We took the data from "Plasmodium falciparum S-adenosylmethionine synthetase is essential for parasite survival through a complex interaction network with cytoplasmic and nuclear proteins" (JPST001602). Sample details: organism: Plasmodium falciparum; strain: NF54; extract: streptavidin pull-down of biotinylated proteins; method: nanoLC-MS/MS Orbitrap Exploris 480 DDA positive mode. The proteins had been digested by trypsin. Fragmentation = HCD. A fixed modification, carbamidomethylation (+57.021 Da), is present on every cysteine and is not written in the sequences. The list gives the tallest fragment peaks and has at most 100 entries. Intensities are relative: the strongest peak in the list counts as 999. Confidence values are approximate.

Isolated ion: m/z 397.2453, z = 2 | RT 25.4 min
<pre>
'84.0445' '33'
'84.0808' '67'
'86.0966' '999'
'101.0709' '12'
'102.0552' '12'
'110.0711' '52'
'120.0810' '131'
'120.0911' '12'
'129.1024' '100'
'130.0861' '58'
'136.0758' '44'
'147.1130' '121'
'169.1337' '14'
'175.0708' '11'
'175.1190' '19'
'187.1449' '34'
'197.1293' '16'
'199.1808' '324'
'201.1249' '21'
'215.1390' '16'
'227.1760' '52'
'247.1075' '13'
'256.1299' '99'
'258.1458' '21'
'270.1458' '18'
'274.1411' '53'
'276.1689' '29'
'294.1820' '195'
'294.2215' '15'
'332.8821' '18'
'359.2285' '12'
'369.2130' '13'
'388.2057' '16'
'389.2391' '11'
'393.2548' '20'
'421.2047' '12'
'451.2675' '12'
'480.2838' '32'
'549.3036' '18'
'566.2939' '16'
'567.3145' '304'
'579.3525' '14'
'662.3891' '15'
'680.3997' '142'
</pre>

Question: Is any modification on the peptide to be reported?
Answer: Modifications to report: none.

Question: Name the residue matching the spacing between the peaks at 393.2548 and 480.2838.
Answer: A gap of 87.0290 fits serine (S), residue mass 87.0320.

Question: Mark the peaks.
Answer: y1+ (147.1130), y2+ (294.1820), y3+ (393.2548), y4+ (480.2838), y5+ (567.3145), y6+ (680.3997), b2+ (227.1760), y1-H2O+ (129.1024), y1-NH3+ (130.0861), y2-H2O+ (276.1689), y5-H2O+ (549.3036), y6-H2O+ (662.3891), a2+ (199.1808), int. SS (175.0708), int. IS (201.1249), int. SSV-H2O (256.1299), int. SSV (274.1411), immonium K-NH3 (84.0808), immonium L/I (86.0966), immonium F (120.0810)

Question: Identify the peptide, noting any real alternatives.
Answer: IISSVFK
Posterior probability: 98%

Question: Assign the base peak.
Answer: m/z 86.0966 is identified as immonium L/I, representing the immonium ion of leucine or isoleucine.

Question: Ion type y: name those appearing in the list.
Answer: y1, y2, y3, y4, y5 and y6.

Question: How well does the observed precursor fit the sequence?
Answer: m/z (calc) = 397.2445; error = +1.9 ppm.